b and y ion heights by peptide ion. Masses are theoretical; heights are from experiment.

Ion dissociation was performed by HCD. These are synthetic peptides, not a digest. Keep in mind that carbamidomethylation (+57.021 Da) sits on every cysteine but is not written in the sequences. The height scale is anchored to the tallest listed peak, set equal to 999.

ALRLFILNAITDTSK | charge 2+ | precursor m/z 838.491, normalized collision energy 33
(147.11,405) = y1
(185.13,24) = b2
(234.14,618) = y2
(335.19,809) = y3
(341.23,169) = b3
(450.22,353) = y4
(454.31,70) = b4
(471.30,194) = b8++
(506.82,333) = b9++
(551.27,592) = y5
(601.38,131) = b5
(613.88,108) = b11++
(664.35,117) = y6
(714.47,330) = b6
(735.39,145) = y7
(827.55,376) = b7
(849.43,167) = y8
(941.59,329) = b8
(962.52,160) = y9
(1012.63,831) = b9
(1075.60,102) = y10
(1125.71,609) = b10
(1222.67,73) = y11
(1226.76,267) = b11
(1335.75,88) = y12
(1341.79,999) = b12
(1442.84,193) = b13
(1529.87,157) = b14

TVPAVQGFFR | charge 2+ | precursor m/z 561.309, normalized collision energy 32
(175.12,43) = y1
(201.12,125) = b2
(298.18,5) = b3
(322.19,20) = y2
(327.67,10) = y5++
(369.21,4) = b4
(377.21,24) = y6++
(461.25,999) = y8++
(469.26,21) = y3
(526.28,290) = y4
(654.34,460) = y5
(753.40,576) = y6
(824.44,435) = y7
(921.49,926) = y8

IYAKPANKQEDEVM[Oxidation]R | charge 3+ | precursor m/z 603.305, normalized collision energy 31
(175.12,41) = y1
(277.15,297) = b2
(322.15,32) = y2
(333.15,5) = y5++
(348.19,102) = b3
(421.22,45) = y3
(443.76,12) = b8++
(461.70,19) = y7++
(476.29,21) = b4
(507.79,41) = b9++
(525.75,43) = y8++
(550.27,106) = y4
(572.31,34) = b10++
(582.77,49) = y9++
(618.29,34) = y10++
(629.82,33) = b11++
(644.38,9) = b6
(665.29,113) = y5
(666.81,999) = y11++
(694.35,9) = b12++
(730.86,153) = y12++
(766.38,467) = y13++
(794.33,159) = y6
(847.91,211) = y14++
(886.51,51) = b8
(922.39,89) = y7
(1050.49,18) = y8
(1164.53,8) = y9
(1235.57,9) = y10
(1332.62,35) = y11

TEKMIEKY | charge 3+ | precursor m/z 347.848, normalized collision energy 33
(182.08,500) = y1
(231.10,160) = b2
(310.18,999) = y2
(359.19,115) = b3
(406.22,46) = y6++
(439.22,441) = y3
(490.23,256) = b4
(552.30,221) = y4
(683.34,252) = y5

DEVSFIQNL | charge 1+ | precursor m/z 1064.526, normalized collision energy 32
(132.10,85) = y1
(245.08,999) = b2
(246.14,184) = y2
(344.15,698) = b3
(374.20,281) = y3
(431.18,389) = b4
(578.25,191) = b5
(691.33,237) = b6

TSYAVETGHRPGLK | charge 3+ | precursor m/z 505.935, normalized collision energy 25
(147.11,8) = y1
(189.09,195) = b2
(352.15,24) = b3
(354.22,2) = y6++
(382.73,4) = y7++
(414.27,24) = y4
(423.19,18) = b4
(433.25,33) = y8++
(497.78,80) = y9++
(522.26,3) = b5
(547.31,212) = y10++
(570.37,9) = y5
(582.83,443) = y11++
(664.36,999) = y12++
(685.35,3) = b13++
(707.43,7) = y6
(707.88,244) = y13++
(764.45,11) = y7
(865.50,14) = y8
(994.54,11) = y9

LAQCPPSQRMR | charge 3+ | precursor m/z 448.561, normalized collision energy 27
(175.12,73) = y1
(185.13,175) = b2
(313.19,24) = b3
(387.71,82) = y6++
(436.23,620) = y7++
(473.22,15) = b4
(516.25,517) = y8++
(580.28,999) = y9++
(615.80,883) = y10++
(871.46,23) = y7

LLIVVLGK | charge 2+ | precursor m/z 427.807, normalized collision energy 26
(147.11,16) = y1
(204.13,85) = y2
(227.18,385) = b2
(314.72,28) = y6++
(317.22,181) = y3
(340.26,37) = b3
(371.27,10) = y7++
(416.29,195) = y4
(439.33,15) = b4
(515.36,308) = y5
(538.40,10) = b5
(628.44,999) = y6
(741.52,187) = y7

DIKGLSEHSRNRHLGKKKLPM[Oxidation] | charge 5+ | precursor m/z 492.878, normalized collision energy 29
(166.05,591) = y1
(229.12,460) = b2
(263.11,945) = y2
(316.69,194) = y5++
(376.19,87) = y3
(465.25,149) = b12+++
(504.29,177) = y4
(527.64,189) = y13+++
(567.64,103) = b15+++
(573.33,524) = y14+++
(610.33,353) = b16+++
(616.34,169) = y15+++
(632.38,186) = y5
(645.35,999) = y16+++
(653.03,163) = b17+++
(683.05,118) = y17+++
(702.06,630) = y18+++
(733.43,146) = b19+++

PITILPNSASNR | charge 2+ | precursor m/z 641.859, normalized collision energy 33
(175.12,384) = y1
(211.14,392) = b2
(312.19,339) = b3
(373.18,60) = y7++
(376.19,61) = y3
(425.28,252) = b4
(534.26,106) = y5
(538.36,48) = b5
(648.31,38) = y6
(745.36,999) = y7
(858.44,332) = y8
(971.53,159) = y9
(1072.57,374) = y10
(1185.66,40) = y11

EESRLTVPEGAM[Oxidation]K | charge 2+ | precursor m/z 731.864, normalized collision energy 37
(147.11,418) = y1
(294.15,314) = y2
(422.21,164) = y4
(502.23,70) = b4
(549.77,96) = b10++
(585.29,109) = b11++
(615.31,111) = b5
(648.30,258) = y6
(667.34,68) = y12++
(716.36,212) = b6
(815.43,999) = b7
(1041.52,412) = b9
(1098.54,425) = b10
(1169.58,440) = b11